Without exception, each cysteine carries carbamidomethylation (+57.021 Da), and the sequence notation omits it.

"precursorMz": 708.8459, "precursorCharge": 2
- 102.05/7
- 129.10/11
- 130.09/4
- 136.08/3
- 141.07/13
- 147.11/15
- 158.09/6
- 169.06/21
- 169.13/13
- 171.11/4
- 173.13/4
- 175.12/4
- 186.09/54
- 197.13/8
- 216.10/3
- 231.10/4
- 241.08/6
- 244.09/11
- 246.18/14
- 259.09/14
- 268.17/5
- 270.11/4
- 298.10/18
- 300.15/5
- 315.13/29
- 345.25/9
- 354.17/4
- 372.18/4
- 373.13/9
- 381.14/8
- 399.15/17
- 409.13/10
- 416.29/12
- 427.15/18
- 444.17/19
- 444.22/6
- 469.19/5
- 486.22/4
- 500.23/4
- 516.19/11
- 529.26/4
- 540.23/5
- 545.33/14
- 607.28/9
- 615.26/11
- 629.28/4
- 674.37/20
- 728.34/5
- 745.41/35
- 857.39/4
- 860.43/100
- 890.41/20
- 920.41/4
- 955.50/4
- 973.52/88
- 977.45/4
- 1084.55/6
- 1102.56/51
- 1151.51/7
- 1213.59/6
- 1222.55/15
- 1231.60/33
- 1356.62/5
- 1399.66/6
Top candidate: ANEELDAEEAVVK - 99%
PTMs: none; Molecular formula: C59H97N15O25; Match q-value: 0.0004; Precursor neutral mass: 1415.677 Da
Peak identities: imm E = 102.05; y1-H2O = 129.10; y1-NH3 = 130.09; y1 = 147.11; a2 = 158.09; b2-NH3 = 169.06; internal-AV = 171.11; b2 = 186.09; internal-NE-CO = 216.10; internal-EE-CO = 231.10; internal-EE-H2O = 241.08; internal-NE = 244.09; y2 = 246.18; internal-EE = 259.09; b3-NH3 = 298.10; internal-LDA = 300.15; b3 = 315.13; y3 = 345.25; internal-EEL-H2O = 354.17; internal-EEL = 372.18; internal-NEE = 373.13; y4 = 416.29; b4-NH3 = 427.15; b4 = 444.17; internal-NEEL = 486.22; b5-NH3 = 540.23; y5 = 545.33; y6 = 674.37; y7 = 745.41; y8 = 860.43; y9 = 973.52; y10-H2O = 1084.55; y10 = 1102.56; y11-H2O = 1213.59; y11 = 1231.60

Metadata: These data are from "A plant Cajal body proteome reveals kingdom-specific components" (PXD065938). Sample source (organism): Nicotiana benthamiana. The study isolates plant Cajal bodies from Nicotiana benthamiana leaves by fluorescence-activated nuclei and particle sorting of coilin-GFP-labelled particles and profiles them by label-free proteomics against nuclear input and negative-control samples. TurboID proximity labelling with Cajal body proteins as baits, against free TurboID, complements the isolated proteome. The deposited runs are search-engine peak list partitions, each pooling spectra from all samples of one experiment. Experimental condition: material: leaf nuclear fractions and isolated Cajal bodies; extract: fluorescence-activated sorted nuclei and particles, crosslink reversed; method: label-free, Orbitrap Exploris 480, top20 HCD; pooled peak list. Enzymatic digestion was performed using trypsin. Where isotope peaks gave a fragment's charge, it was converted to its singly charged m/z.